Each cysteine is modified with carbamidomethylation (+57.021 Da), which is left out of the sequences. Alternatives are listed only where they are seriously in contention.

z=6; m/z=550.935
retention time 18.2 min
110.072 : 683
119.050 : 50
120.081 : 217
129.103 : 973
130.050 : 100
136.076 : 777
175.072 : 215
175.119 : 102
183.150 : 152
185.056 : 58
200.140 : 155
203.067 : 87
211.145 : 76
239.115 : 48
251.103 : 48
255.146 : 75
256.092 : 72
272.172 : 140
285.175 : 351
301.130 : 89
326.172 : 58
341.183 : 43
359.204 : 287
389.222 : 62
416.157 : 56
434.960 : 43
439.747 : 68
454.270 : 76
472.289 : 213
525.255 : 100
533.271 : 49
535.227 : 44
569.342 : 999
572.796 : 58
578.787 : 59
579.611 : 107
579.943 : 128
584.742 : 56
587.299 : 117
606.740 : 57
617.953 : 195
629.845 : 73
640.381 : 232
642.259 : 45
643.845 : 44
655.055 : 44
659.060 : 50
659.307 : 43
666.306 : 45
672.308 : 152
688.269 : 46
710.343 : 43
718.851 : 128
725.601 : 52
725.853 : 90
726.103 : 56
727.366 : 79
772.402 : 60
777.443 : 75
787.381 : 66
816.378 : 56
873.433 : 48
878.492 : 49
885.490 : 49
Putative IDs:
1. DSAKPLDKFGNIYDYHYEHETHAPLSPR [very strong, 99%]
Mods: none
Molecular formula: C149H214N40O46
Share of listed intensity explained: 75%
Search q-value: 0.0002
Species: Plasmodium falciparum
Observed mass: 3299.566 Da
Explained peaks:
110.072 immonium H
120.081 immonium F
136.076 immonium Y
175.072 a2+
175.119 y1+
183.150 int(PL-CO)
185.056 b2-H2O+
200.140 int(AK)
203.067 b2+
211.145 int(PL)
239.115 int(TH)
255.146 y2-NH3+
256.092 b3-H2O+
272.172 y2+
285.175 y5++
301.130 int(YH)
326.172 int(PLD)
359.204 y3+
389.222 y7++
416.157 int(DYH)
439.747 y8++
454.270 int(KPLD)
472.289 y4+
525.255 y13+++
569.342 y5+
572.796 y10++
578.787 b11-NH3++
579.611 y14+++
579.943 y14+++ M+1
587.299 b11++
617.953 y15+++
640.381 y6+
643.845 b12++
672.308 y16+++
710.343 b7-NH3+
718.851 y12++
727.366 b7+
777.443 y7+
787.381 y13++
878.492 y8+

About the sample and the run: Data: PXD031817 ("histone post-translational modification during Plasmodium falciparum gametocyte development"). The sample material stems from Plasmodium falciparum 3D7. Experimental condition: strain: 3D7; material: gametocytes; extract: acid-extracted histones, in-gel digest. Cleaved with trypsin. MS used: Q Exactive Plus.